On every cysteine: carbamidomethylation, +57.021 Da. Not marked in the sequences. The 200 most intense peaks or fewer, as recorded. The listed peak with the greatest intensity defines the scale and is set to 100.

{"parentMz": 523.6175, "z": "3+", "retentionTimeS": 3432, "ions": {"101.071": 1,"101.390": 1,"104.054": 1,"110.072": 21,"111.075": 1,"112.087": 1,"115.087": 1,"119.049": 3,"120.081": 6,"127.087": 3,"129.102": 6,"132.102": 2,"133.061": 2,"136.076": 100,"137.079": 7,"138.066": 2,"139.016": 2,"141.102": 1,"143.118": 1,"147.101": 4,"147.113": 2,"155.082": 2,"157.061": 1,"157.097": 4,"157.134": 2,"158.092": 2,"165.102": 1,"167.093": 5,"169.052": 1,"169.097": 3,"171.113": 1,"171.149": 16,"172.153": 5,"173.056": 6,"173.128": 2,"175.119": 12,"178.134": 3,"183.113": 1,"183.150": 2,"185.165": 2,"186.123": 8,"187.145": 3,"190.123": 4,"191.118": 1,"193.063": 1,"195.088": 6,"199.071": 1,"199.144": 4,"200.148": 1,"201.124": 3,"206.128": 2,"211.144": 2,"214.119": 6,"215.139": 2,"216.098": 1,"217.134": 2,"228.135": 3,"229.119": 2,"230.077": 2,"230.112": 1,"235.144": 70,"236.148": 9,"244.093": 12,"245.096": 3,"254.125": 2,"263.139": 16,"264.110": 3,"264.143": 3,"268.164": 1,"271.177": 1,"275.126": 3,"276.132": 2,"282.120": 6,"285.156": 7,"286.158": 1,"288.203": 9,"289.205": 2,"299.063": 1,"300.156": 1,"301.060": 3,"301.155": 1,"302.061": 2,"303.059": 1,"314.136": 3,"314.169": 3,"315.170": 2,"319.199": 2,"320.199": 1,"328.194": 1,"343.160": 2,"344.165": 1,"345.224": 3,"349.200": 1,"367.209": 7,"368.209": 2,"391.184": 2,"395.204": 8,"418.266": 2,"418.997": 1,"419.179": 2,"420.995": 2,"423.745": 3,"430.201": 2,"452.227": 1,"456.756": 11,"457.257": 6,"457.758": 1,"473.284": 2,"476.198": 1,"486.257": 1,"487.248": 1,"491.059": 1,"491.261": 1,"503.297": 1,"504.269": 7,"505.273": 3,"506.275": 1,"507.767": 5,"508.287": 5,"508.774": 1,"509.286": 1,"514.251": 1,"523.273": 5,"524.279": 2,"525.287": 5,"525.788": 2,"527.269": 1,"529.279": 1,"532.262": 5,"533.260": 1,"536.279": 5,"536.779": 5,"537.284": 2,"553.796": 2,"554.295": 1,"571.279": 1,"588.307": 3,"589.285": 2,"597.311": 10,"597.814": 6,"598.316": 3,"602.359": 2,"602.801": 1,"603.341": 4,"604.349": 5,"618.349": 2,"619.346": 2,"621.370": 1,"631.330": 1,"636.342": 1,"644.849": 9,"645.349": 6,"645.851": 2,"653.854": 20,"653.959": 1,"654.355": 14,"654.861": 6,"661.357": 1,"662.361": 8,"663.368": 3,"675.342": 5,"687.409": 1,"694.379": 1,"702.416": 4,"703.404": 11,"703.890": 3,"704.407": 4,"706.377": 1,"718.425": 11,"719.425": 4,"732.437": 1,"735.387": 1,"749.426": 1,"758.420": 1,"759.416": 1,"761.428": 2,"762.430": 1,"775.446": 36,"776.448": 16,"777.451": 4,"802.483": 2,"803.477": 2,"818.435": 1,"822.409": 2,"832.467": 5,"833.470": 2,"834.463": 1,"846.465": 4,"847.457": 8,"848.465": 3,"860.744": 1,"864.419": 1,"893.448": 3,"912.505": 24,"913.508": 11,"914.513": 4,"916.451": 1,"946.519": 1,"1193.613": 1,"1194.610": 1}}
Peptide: YVLSGHHGPIYGLR (confidence 0.99)
PTMs: none
Chemical formula: C73H109N21O18
Calculated monoisotopic mass: 1567.8259 Da
Error: +3.0 ppm
Intensity explained: 61%
Bond coverage: 12 of 13
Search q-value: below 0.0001
Stretches of unproven order: Y1-V2
Fragment annotation: [(110.072, "H immonium"), (111.075, "H immonium+i"), (112.087, "R-NH3 immonium"), (127.087, "GP-CO internal"), (136.076, "Y immonium"), (137.079, "Y immonium+i"), (143.118, "GL-CO internal"), (155.082, "GP internal"), (158.092, "y1-NH3"), (167.093, "GH-CO internal"), (171.113, "GL internal"), (173.128, "LS-CO internal"), (175.119, "y1"), (183.113, "LS-H2O internal"), (183.150, "PI-CO internal"), (195.088, "GH internal"), (201.124, "LS internal"), (211.144, "PI internal"), (235.144, "a2"), (236.148, "a2+i"), (263.139, "b2"), (264.110, "SGH-H2O internal"), (264.143, "b2+i"), (268.164, "GPI internal"), (271.177, "y2-NH3"), (275.126, "HH internal"), (282.120, "SGH internal"), (288.203, "y2"), (289.205, "y2+i"), (345.224, "y3"), (395.204, "LSGH internal"), (419.179, "SGHH internal"), (456.756, "y8²⁺"), (457.257, "y8²⁺+i"), (457.758, "y8²⁺+2i"), (491.261, "y4-NH3"), (508.287, "y4"), (509.286, "y4+i"), (525.287, "y9²⁺"), (525.788, "y9²⁺+i"), (553.796, "y10²⁺"), (554.295, "y10²⁺+i"), (588.307, "y11-H2O²⁺"), (597.311, "y11²⁺"), (597.814, "y11²⁺+i"), (598.316, "y11²⁺+2i"), (604.349, "y5-NH3"), (621.370, "y5"), (644.849, "y12-H2O²⁺"), (645.349, "y12-H2O²⁺+i"), (645.851, "y12-H2O²⁺+2i"), (653.854, "y12²⁺"), (654.355, "y12²⁺+i"), (654.861, "y12²⁺+2i"), (694.379, "y13-H2O²⁺"), (718.425, "y6"), (719.425, "y6+i"), (758.420, "y7-NH3"), (775.446, "y7"), (776.448, "y7+i"), (777.451, "y7+2i"), (912.505, "y8"), (913.508, "y8+i"), (914.513, "y8+2i"), (1193.613, "y11"), (1194.610, "y11+i")]

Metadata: The sample analysed here came from Chlamydomonas reinhardtii. The sample: strain: 21gr (CC-1690, mt+); genotype: wild type; material: cilia. Protein cleavage by trypsin. Instrument used: Q Exactive HF. Fragmentation used: HCD.